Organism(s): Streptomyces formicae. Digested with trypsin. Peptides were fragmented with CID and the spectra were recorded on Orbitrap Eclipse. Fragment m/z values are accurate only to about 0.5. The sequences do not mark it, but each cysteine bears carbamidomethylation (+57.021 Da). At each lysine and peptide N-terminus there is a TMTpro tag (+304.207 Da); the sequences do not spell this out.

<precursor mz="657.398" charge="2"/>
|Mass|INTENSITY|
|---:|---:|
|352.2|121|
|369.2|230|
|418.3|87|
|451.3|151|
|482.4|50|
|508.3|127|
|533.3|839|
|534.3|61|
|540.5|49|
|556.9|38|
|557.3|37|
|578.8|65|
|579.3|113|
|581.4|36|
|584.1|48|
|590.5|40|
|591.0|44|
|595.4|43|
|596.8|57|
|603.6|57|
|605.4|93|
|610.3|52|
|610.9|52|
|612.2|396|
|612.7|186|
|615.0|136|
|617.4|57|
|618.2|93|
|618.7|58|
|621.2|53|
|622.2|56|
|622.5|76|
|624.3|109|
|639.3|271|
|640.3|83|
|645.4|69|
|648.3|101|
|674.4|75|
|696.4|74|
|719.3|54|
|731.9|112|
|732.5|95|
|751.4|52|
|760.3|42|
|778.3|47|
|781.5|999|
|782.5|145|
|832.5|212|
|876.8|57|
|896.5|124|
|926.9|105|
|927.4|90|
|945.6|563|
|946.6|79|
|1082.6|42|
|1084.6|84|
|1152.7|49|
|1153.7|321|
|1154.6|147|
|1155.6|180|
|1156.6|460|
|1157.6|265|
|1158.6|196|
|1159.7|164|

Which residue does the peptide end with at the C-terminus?
It is arginine (R).

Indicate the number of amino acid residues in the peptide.
8 residues.

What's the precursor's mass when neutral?
1312.781 Da. Working: subtract the proton mass 1.00728 from the m/z, then multiply by 2.

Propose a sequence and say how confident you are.
  LDWLLPPR: very high, 99%

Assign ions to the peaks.
y3 = 369.2; y4 = 482.4; y5 = 595.4; y6 = 781.5; y7 = 896.5; b1 = 418.3; b2 = 533.3; b3 = 719.3; b4 = 832.5; b5 = 945.6; y3-17 = 352.2; precursor-18^2 = 648.3; b2 iso1 = 534.3; y6 iso1 = 782.5; b5 iso1 = 946.6